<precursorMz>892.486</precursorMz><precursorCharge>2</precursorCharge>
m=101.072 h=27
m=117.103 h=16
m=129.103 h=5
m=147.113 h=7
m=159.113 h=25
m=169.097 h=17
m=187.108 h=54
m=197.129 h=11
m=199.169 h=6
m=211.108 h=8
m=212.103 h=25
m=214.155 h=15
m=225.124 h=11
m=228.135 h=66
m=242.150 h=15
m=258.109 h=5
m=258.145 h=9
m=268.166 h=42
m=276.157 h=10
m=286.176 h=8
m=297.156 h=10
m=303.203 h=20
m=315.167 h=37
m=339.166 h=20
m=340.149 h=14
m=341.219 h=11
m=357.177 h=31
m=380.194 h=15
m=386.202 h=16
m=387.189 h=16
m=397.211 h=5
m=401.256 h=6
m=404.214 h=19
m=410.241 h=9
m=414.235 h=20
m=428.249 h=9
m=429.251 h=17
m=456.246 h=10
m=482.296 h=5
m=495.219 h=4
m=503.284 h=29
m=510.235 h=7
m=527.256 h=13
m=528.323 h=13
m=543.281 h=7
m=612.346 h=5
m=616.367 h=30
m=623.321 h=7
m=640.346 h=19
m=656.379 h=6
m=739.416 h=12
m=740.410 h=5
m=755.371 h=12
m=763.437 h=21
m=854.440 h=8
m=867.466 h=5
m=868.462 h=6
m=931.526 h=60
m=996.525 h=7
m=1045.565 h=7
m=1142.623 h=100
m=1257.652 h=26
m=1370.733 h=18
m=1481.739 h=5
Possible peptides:
1) VSVQLDPNPAFLVQEK, near certain
Mods: none
Formula: C81H130N20O25
Monoisotopic mass: 1782.9516 Da
Matched intensity: 78%
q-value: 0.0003
Protein's organism: Canis lupus
Residues the ladder does not order: V1-S2, P9-A10
Peaks accounted for: 147.11 y1 +K, 276.16 y2 +E, 404.21 y3 +Q, 503.28 y4 +V, 616.37 y5 +L, 763.44 y6 +F, 931.53 y8 +PA, 1045.57 y9 +N, 1142.62 y10 +P, 1257.65 y11 +D, 1370.73 y12 +L, 187.11 b2 +VS, 286.18 b3 +V, 414.24 b4 +Q, 129.10 y1-H2O, 258.15 y2-H2O, 386.20 y3-H2O, 387.19 y3-NH3, 169.10 b2-H2O, 268.17 b3-H2O, 397.21 b4-NH3, 159.11 a2, 212.10 int. PN, 214.16 int. QL-CO, 228.14 int. VQ, 242.15 int. QL, 258.11 int. QE, 297.16 int. SVQ-H2O, 315.17 int. SVQ, 341.22 int. VQL, 357.18 int. QLD, 380.19 int. PNPA, 428.25 int. SVQL, 429.25 int. PAFL, 456.25 int. VQLD, 640.35 int. PNPAFL, 656.38 int. PAFLVQ, 101.07 Imm-Q

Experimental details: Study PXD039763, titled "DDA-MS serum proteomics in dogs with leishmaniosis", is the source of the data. The sample analysed here came from Canis lupus familiaris. Serum from healthy and Leishmania-infected dogs was pooled and processed by enrichment and fractionation to build a DDA spectral library for later SWATH-MS. Recorded for this sample: material: serum; extract: SCX elution 100 mM NH4HCO3. Protein cleavage by trypsin. Instrument = Q Exactive.